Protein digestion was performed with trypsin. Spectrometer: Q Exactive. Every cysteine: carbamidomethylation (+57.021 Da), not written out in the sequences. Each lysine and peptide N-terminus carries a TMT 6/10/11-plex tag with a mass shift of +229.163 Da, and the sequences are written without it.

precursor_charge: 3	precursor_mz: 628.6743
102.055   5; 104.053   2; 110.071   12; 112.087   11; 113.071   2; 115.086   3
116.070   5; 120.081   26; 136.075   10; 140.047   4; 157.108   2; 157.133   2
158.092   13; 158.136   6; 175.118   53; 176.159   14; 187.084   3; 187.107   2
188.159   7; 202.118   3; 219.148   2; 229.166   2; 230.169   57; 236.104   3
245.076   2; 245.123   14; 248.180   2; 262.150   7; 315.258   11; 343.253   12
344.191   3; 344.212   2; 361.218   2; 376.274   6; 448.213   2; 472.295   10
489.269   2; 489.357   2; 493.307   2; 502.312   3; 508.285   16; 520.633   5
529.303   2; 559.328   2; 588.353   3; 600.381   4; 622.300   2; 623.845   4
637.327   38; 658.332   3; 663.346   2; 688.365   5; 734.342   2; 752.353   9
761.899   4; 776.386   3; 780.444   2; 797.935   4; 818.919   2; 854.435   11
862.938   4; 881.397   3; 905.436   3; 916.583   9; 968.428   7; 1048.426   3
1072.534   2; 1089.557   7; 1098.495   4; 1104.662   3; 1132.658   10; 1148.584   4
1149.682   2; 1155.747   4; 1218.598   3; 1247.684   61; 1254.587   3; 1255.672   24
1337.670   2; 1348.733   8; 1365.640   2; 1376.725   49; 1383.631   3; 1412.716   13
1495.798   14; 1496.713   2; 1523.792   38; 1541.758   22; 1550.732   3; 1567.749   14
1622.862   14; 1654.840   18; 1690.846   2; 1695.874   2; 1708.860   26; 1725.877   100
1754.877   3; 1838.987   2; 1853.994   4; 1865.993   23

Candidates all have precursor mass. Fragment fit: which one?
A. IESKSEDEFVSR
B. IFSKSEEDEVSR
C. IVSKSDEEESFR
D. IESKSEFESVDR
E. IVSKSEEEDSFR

Select A (IESKSEDEFVSR). A count of matched b and y ions gives 21 for A, 8 for B, 3 for C, 15 for D and 3 for E.

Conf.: 0.99
What each peak is: 102.06 immonium E | 112.09 immonium R-NH3 | 120.08 immonium F | 157.11 y1-H2O | 158.09 y1-NH3 | 175.12 y1 | 187.11 int(VS) | 230.17 whole tag | 245.08 int(ED) | 245.12 y2-NH3 | 262.15 y2 | 315.26 a1 | 343.25 b1 | 344.19 y3-NH3 | 361.22 y3 | 472.30 b2 | 493.31 b5-H2O^2 | 502.31 b5^2 | 508.29 y4 | 559.33 b3 | 637.33 y5 | 663.35 y9^2 | 734.34 y6-H2O | 752.35 y6 | 881.40 y7 | 916.58 b4 | 968.43 y8 | 1104.66 a6 | 1132.66 b6 | 1247.68 b7 | 1348.73 a8 | 1376.73 b8 | 1412.72 y10 | 1495.80 a9 | 1523.79 b9 | 1541.76 y11 | 1622.86 b10